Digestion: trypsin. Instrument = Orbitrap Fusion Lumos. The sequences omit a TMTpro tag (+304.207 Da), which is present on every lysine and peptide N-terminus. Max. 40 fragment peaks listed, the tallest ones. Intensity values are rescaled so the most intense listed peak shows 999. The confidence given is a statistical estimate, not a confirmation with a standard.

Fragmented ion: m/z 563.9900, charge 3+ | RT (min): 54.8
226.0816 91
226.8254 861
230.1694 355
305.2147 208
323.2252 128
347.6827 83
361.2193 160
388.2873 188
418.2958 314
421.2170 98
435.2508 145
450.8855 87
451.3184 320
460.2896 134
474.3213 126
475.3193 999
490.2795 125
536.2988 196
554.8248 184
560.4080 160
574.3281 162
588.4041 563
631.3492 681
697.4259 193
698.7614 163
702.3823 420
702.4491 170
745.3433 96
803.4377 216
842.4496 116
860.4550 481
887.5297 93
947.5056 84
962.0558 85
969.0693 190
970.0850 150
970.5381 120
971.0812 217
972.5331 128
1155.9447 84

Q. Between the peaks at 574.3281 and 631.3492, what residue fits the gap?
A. The gap is 57.0211, which matches glycine (G), residue mass 57.0215.

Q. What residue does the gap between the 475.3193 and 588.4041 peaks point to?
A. gap=113.0848; residue=leucine or isoleucine (L/I); residue mass=113.0841

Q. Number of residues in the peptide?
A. It contains 14 residues.

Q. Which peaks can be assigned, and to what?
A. y3 +SVR (361.2193); y4 +V (460.2896); y5 +N (574.3281); y6 +G (631.3492); y7 +A (702.3823); y8 +T (803.4377); y9 +G (860.4550); b1 +L (418.2958); b2 +G (475.3193); b3 +L (588.4041); b4 +N (702.4491); b6 +QG (887.5297); y9-H2O (842.4496); a3 (560.4080); tag ion (305.2147)

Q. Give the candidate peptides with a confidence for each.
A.
1) LGLNQGTAGNVSVR: near certain, 99%

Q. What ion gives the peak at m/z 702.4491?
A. For m/z 702.4491, the assignment is b4: the first 4 residues (LGLN), charge 1+.